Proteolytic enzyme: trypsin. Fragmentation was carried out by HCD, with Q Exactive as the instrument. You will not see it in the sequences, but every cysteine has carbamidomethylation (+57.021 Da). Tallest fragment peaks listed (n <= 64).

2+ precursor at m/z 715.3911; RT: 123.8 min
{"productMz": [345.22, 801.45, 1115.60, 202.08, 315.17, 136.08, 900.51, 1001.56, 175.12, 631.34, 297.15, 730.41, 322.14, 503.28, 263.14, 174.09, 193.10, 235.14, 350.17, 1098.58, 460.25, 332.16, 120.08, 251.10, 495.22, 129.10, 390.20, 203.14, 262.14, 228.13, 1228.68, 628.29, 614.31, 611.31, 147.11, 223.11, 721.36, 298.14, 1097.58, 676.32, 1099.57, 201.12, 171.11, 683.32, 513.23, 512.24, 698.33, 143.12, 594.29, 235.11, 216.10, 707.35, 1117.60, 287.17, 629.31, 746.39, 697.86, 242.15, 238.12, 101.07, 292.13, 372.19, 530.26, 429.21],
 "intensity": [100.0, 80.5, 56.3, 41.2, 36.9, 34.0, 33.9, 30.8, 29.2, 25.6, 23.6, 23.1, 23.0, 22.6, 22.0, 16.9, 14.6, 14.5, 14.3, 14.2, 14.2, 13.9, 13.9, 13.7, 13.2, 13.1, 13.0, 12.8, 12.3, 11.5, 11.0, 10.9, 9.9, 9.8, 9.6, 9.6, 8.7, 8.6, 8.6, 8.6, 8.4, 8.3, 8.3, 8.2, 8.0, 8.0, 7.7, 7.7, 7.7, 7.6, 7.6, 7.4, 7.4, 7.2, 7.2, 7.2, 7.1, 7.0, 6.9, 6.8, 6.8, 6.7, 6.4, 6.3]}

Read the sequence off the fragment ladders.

The precursor appears at m/z 715.3911 with charge 2+; its neutral mass is 1428.768 Da.

y series, C-terminal residue first, counted from water plus a proton (19.018):
y1 147.11: +128.09 = K
y2 262.14: +115.03 = D
y3 390.20: +128.06 = Q
y4 503.28: +113.08 = L/I
y5 631.34: +128.06 = Q
y6 730.41: +99.07 = V
y7 801.45: +71.04 = A
y8 900.51: +99.06 = V
y9 1001.56: +101.05 = T
y10 1115.60: +114.04 = N
y11 1228.68: +113.08 = L/I
Remainder from the last y ion to MH+: 201.09 = a gap that could be N + S

b series, read from the N-terminus, beginning at a proton (1.007):
b2 202.08: +201.07 = a gap that could be N + S
b3 315.17: +113.09 = L/I
b4 429.21: +114.04 = N
b5 530.26: +101.05 = T

Result: [201.07 Da]LNTVAVQLQDK, incomplete where a mass is shown. I and L are not distinguished.

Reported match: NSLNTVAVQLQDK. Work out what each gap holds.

201.07 = NS (calculated 201.075)
The peptide's calculated mass is 1428.757 Da.

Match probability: 90%
Peak identities:
imm(Q): 101.07
y1-H2O: 129.10
internal-VA-CO: 143.12
y1: 147.11
internal-VA: 171.11
a2: 174.09
internal-SL: 201.12
b2: 202.08
internal-NT: 216.10
internal-LN: 228.13
internal-QL: 242.15
y2: 262.14
a3: 287.17
b3-H2O: 297.15
b3-NH3: 298.14
b3: 315.17
y3-H2O: 372.19
y3: 390.20
b4: 429.21
y4: 503.28
b5-H2O: 512.24
b5-NH3: 513.23
b5: 530.26
b6-H2O: 611.31
y5-NH3: 614.31
y5: 631.34
y6: 730.41
y7: 801.45
y8: 900.51
y9: 1001.56
y10-H2O: 1097.58
y10-NH3: 1098.58
y10: 1115.60
y11: 1228.68